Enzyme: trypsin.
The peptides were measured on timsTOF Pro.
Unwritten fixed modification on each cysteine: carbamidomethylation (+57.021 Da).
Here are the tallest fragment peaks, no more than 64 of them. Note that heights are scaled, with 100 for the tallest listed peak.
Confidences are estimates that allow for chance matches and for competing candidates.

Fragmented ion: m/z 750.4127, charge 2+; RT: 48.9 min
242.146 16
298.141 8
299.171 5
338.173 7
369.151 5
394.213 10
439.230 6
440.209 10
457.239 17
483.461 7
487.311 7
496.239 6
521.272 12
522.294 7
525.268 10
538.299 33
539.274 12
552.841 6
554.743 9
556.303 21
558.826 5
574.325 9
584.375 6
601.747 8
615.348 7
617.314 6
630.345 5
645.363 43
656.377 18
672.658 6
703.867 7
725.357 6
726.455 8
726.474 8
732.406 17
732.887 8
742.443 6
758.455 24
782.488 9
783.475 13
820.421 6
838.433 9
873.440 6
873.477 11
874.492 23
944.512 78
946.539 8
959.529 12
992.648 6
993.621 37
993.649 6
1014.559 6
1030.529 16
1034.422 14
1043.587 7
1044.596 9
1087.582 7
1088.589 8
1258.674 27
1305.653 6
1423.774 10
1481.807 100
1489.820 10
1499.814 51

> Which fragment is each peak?
b2 (242.15) | b4-H2O (439.23) | b4-NH3 (440.21) | b4 (457.24) | y11^2 (522.29) | b5-H2O (538.30) | b5-NH3 (539.27) | b5 (556.30) | y6 (574.33) | y7 (645.36) | b7-NH3 (725.36) | y8 (758.46) | b8-NH3 (838.43) | y9 (873.48) | y10 (944.51) | y11 (1043.59) | y13 (1258.67) | precursor (1499.81)

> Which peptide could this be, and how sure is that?
#1 QINTVADLASAIAGR [99%]

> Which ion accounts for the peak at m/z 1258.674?
m/z 1258.674 represents y13, namely the last 13 residues (NTVADLASAIAGR), charge 1+.